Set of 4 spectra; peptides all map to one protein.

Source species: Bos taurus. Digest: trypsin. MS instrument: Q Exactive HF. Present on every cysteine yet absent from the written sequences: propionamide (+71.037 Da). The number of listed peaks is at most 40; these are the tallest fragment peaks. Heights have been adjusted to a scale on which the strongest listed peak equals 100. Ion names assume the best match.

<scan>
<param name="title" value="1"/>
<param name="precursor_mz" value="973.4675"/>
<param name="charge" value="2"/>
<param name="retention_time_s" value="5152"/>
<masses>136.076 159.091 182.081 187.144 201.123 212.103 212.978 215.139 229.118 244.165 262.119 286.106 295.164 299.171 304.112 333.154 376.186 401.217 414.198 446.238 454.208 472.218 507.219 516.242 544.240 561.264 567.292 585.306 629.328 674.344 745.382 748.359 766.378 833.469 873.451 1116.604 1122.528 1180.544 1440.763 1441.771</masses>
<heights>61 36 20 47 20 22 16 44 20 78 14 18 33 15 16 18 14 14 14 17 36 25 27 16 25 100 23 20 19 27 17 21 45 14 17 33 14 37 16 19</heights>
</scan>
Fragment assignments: y1 at 182.081; y2 at 295.164; y6 at 766.378; b2 at 229.118; b3 at 376.186; b5 at 561.264; b6 at 674.344; b7 at 745.382; b11 at 1180.544; y6-H2O at 748.359; b4-H2O at 472.218; b5-NH3 at 544.240; a2 at 201.123; int. TL-CO at 187.144; int. TL at 215.139; int. FN at 262.119; int. NAI at 299.171; int. FNA at 333.154; int. WTL at 401.217; int. LFNA at 446.238; immonium Y at 136.076; immonium W at 159.091
Matches:
1) DLFNAIATGNYPSWTLY	99%

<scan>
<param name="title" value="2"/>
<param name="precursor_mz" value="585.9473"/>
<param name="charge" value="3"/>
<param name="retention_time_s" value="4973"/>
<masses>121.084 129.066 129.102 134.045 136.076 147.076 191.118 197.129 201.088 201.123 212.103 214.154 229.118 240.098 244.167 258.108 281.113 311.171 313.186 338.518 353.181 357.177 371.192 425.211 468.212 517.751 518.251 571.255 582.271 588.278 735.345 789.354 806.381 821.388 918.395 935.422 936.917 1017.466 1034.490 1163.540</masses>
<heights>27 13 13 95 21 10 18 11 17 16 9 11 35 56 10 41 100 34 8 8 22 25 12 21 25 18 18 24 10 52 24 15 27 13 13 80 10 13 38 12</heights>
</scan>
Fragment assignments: y1 at 134.045; y2 at 281.113; b2 at 212.103; b3 at 311.171; b4 at 425.211; b5 at 588.278; b6 at 735.345; b7 at 806.381; b8 at 935.422; b9 at 1034.490; b10 at 1163.540; b5-NH3 at 571.255; b7-NH3 at 789.354; b8-NH3 at 918.395; b9-NH3 at 1017.466; int. PV at 197.129; int. AE at 201.088; int. EV-CO at 201.123; int. EV at 229.118; int. EQ-H2O at 240.098; int. EQ at 258.108; int. QLA at 313.186; int. EQL-H2O at 353.181; int. VEQ at 357.177; int. EQL at 371.192; immonium Y at 136.076
Matches:
1) NPVNYFAEVEQLAFD	99%

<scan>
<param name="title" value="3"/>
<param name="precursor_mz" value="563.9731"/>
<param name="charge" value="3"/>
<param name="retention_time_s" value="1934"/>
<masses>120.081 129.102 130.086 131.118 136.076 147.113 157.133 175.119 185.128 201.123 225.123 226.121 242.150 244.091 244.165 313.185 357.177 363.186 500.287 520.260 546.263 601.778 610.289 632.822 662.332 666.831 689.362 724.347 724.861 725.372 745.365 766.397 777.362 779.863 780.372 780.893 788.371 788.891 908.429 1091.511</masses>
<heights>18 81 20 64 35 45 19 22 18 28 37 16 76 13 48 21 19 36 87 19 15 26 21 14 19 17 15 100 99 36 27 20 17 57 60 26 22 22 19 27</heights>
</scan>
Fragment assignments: y1 at 147.113; y2 at 244.165; y6 at 745.365; y7 at 908.429; y10++ at 632.822; y11++ at 689.362; b2 at 242.150; b3 at 313.185; y1-H2O at 129.102; y1-NH3 at 130.086; b2-NH3 at 225.123; immonium Y at 136.076
Matches:
1) IQALLDKYN[+0.9840]EEKPK	90%

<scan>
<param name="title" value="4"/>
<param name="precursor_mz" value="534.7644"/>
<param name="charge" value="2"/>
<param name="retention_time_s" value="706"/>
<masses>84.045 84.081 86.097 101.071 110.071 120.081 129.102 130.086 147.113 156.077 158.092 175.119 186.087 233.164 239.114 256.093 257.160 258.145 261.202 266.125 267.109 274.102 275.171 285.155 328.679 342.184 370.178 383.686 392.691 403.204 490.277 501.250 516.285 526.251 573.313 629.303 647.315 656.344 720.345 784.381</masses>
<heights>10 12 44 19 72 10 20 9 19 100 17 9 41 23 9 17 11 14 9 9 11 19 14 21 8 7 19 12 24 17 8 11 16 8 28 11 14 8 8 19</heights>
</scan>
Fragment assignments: y1 at 156.077; y5 at 647.315; y6 at 784.381; y6++ at 392.691; b2 at 186.087; b3 at 285.155; y2-H2O at 266.125; y2-NH3 at 267.109; y5-H2O at 629.303; y6-H2O++ at 383.686; a2 at 158.092; a3 at 257.160; prec-NH3++ at 526.251; int. HT at 239.114; int. VHTY at 501.250; immonium Q-NH3 at 84.045; immonium Q at 101.071; immonium H at 110.071
Matches:
1) NAVHTYVQH	95%

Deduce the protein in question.
Catalase (CAT, P00432).

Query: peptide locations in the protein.
DLFNAIATGNYPSWTLY (264-280), NPVNYFAEVEQLAFD (321-335), IQALLDKYNEEKPK (493-506), NAVHTYVQH (507-515).

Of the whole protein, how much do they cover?
covered=55; length=527 residues; coverage=10%